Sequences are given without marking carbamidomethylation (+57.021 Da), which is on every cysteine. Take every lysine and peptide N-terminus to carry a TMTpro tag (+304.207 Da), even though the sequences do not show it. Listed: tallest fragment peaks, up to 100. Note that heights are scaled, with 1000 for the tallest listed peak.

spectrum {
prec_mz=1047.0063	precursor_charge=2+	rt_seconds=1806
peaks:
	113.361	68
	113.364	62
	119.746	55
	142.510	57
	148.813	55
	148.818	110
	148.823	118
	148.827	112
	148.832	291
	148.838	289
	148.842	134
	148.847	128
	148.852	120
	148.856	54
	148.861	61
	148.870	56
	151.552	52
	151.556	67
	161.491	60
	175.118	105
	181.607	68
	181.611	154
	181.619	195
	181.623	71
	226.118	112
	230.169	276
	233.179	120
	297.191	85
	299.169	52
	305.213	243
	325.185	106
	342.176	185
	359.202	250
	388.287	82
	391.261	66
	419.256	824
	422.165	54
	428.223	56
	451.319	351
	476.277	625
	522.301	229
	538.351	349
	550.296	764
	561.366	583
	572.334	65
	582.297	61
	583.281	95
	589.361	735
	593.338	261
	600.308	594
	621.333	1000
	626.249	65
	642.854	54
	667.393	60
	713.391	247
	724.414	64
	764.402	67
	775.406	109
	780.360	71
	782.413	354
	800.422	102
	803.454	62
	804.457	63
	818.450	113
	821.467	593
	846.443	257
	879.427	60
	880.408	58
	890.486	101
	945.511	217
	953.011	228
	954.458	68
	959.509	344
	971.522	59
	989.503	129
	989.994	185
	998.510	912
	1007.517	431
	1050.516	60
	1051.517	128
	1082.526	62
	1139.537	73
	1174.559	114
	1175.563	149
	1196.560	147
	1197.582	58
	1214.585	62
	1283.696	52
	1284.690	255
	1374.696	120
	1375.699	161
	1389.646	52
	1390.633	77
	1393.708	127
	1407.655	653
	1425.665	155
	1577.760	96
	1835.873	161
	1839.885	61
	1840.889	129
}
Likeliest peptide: NMAPGAVCS[+79.9663]PGESK
Probability: 99%
Monoisotopic mass: 2091.9980 Da
Share of listed intensity explained: 35%
Cleavages seen: 11 of 13
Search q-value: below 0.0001
Protein match: 182 kDa tankyrase-1-binding protein (TNKS1BP1, Q9C0C2)
Position in protein: 1289-1302
Precursor neutral mass: 2091.998 Da
Order not fixed by the main ion series: P4-G5, C8-S9
What each peak is: 226.118 -> int. APG, 305.213 -> intact tag, 325.185 -> int. PGAV, 391.261 -> a1, 419.256 -> b1, 451.319 -> y1, 522.301 -> a2, 538.351 -> y2, 550.296 -> b2, 593.338 -> a3, 621.333 -> b3, 667.393 -> y3, 724.414 -> y4, 775.406 -> b5, 803.454 -> y5-H2O, 804.457 -> y5-H2O 13C, 818.450 -> a6, 821.467 -> y5, 846.443 -> b6, 890.486 -> y6-H3PO4, 945.511 -> b7, 1050.516 -> y7-H3PO4, 1174.559 -> b9-H3PO4, 1175.563 -> b9-H3PO4 13C, 1374.696 -> y11-H3PO4, 1375.699 -> y11-H3PO4 13C

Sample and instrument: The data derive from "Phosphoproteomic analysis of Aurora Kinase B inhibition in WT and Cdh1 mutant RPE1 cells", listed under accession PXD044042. The sample comes from Homo sapiens. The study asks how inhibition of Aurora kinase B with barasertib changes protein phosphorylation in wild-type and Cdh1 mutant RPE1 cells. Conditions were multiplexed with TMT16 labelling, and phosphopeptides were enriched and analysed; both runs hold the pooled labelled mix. Sample details: strain: RPE1; material: cells; tmt mix: wild type and Cdh1 mutant, barasertib and untreated. Peptides were produced with trypsin as the protease. Fragmentation by HCD; spectra measured on Orbitrap Eclipse.